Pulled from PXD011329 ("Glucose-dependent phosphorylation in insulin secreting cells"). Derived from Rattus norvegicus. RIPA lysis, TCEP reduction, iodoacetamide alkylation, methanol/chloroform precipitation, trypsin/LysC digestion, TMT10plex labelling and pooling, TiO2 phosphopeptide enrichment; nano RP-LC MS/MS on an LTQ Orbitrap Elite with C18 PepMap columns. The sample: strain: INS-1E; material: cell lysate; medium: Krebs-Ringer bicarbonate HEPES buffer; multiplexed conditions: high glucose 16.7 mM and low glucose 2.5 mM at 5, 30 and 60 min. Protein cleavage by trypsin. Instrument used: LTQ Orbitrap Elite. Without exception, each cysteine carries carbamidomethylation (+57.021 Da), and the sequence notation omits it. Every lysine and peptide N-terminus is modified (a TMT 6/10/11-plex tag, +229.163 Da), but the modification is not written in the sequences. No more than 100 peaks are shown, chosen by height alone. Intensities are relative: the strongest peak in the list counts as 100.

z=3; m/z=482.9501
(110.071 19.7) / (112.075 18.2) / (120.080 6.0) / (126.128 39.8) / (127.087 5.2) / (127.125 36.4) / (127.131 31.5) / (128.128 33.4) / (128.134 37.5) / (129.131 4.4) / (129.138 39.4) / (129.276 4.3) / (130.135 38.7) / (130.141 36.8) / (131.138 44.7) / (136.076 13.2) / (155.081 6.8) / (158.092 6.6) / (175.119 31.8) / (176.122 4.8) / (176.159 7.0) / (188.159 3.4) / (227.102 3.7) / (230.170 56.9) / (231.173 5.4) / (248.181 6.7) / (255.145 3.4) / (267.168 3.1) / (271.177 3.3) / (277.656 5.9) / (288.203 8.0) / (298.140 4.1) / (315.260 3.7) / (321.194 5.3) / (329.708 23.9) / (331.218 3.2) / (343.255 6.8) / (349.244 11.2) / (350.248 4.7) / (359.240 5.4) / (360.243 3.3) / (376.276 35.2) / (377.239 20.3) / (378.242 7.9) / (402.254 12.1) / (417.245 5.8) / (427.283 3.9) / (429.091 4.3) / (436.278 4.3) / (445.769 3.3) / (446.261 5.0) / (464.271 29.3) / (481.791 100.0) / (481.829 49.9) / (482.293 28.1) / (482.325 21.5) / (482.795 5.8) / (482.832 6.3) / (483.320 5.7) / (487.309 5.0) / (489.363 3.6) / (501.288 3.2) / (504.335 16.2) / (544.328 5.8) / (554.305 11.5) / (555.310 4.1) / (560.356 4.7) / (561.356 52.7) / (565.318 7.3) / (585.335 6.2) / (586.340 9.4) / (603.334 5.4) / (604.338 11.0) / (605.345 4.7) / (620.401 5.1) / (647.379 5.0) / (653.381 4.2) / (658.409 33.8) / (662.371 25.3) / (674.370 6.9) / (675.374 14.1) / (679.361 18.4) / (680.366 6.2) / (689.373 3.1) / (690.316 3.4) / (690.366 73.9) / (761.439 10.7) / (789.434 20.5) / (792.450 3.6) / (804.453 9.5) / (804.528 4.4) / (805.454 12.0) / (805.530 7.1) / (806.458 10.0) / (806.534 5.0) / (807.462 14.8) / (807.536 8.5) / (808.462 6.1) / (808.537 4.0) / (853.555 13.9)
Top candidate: FSPEVPGQK - 99%
Modified residues: only the fixed ones | Formula: C61[13C]8H109N13[15N]2O18 | Calculated mass: 1445.8284 Da | Bonds covered: 7 of 8 | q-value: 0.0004 | Taxon: Rattus norvegicus | Neutral mass: 1445.828 Da | Residues the ladder does not order: P3-E4
Matched peaks:
  120.080 Imm-F
  126.128 reporter
  127.125 reporter
  127.131 reporter
  128.128 reporter
  128.134 reporter
  129.131 reporter
  129.138 reporter
  130.135 reporter
  130.141 reporter
  131.138 reporter
  230.170 whole tag
  231.173 whole tag iso1
  321.194 y4-17(2+)
  329.708 y4(2+)
  349.244 a1
  350.248 a1 iso1
  376.276 y1
  377.239 b1
  378.242 b1 iso1
  436.278 a2
  446.261 b2-18
  464.271 b2
  487.309 y2-17
  504.335 y2
  544.328 y3-17
  561.356 y3
  658.409 y4
  662.371 a4
  690.366 b4
  761.439 a5
  789.434 b5